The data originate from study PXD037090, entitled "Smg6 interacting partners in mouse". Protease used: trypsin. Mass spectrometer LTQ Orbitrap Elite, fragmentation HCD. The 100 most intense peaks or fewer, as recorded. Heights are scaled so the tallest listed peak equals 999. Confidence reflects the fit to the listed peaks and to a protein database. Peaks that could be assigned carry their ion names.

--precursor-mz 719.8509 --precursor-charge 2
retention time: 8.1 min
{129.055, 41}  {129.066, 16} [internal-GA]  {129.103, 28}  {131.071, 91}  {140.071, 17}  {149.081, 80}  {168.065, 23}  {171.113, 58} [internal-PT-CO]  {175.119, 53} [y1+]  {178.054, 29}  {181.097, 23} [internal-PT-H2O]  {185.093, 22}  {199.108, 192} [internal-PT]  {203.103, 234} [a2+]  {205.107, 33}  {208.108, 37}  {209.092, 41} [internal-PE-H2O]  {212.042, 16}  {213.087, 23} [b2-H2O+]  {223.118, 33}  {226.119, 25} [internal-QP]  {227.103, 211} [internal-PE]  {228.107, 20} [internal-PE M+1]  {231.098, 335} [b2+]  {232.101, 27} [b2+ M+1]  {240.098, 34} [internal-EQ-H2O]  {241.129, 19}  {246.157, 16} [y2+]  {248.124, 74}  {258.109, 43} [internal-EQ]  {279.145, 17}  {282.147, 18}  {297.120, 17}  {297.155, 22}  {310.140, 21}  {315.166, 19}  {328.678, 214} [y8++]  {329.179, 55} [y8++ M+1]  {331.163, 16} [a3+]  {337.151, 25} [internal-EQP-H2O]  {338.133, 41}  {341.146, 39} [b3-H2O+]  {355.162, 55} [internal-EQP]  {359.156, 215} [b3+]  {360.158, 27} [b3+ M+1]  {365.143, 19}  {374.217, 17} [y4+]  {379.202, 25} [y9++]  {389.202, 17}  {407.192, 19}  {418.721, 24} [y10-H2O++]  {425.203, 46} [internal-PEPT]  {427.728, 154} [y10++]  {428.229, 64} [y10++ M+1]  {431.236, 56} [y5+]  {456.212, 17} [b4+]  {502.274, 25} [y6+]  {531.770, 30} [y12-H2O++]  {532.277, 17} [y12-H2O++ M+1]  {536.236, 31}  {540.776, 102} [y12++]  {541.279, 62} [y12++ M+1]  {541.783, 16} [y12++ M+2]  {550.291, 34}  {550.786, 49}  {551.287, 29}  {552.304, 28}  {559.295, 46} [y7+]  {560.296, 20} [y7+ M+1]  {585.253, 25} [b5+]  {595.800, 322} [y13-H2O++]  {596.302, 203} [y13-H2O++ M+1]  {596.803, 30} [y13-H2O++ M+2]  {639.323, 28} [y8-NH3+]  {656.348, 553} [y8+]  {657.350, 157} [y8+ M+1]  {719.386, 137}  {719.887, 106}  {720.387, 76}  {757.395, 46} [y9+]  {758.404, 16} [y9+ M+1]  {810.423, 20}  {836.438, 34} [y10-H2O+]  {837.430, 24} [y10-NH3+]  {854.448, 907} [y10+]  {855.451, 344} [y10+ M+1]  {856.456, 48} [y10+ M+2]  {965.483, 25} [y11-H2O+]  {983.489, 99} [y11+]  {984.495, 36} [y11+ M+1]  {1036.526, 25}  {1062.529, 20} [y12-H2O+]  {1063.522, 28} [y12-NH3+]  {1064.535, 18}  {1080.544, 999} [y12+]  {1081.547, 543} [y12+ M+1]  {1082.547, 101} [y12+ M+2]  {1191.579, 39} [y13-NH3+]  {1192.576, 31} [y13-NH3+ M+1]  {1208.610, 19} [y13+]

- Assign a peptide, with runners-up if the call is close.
  TEQPEPTPGAGGAAR, near certain